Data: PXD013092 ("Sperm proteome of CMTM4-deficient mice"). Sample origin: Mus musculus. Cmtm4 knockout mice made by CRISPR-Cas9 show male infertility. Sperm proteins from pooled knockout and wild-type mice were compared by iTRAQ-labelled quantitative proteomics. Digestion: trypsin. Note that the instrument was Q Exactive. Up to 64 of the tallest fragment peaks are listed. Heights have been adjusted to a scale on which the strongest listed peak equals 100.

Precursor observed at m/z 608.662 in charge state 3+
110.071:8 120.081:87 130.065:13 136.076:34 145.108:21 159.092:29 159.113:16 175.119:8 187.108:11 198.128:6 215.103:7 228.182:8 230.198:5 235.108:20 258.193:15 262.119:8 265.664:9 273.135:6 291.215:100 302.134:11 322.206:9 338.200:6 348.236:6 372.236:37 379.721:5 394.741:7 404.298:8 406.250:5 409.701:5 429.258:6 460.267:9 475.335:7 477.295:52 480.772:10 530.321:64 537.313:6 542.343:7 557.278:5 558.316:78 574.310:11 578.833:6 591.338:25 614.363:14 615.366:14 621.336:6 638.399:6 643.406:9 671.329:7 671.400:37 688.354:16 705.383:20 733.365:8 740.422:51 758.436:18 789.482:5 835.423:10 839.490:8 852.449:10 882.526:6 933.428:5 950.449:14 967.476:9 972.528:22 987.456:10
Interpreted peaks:
- y1, 291.215
- y2, 477.295
- y3, 591.338
- y4, 705.383
- y5, 852.449
- y6, 967.476
- b1, 258.193
- b2, 372.236
- b3, 558.316
- b4, 671.400
- b5, 758.436
- b7, 972.528
- y2-NH3, 460.267
- y3-NH3, 574.310
- y4-NH3, 688.354
- y5-NH3, 835.423
- y6-NH3, 950.449
- b5-H2O, 740.422
- b6-H2O, 839.490
- a1, 230.198
- a3, 530.321
- a4, 643.406
- SV-CO internal, 159.113
- SV internal, 187.108
- VD internal, 215.103
- FN internal, 262.119
- SVD internal, 302.134
- F immonium, 120.081
- W immonium, 159.092
- cleaved tag, 145.108
What it could be:
- [+144.1021]-LNWLSVDFNNWK[+144.1021], 99%
Mods: an iTRAQ 4-plex tag on the N-terminus and an iTRAQ 4-plex tag on K12; Matched intensity: 73%; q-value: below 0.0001; Taxon: Mus musculus; Neutral mass: 1822.964 Da; Order not fixed by the main ion series: none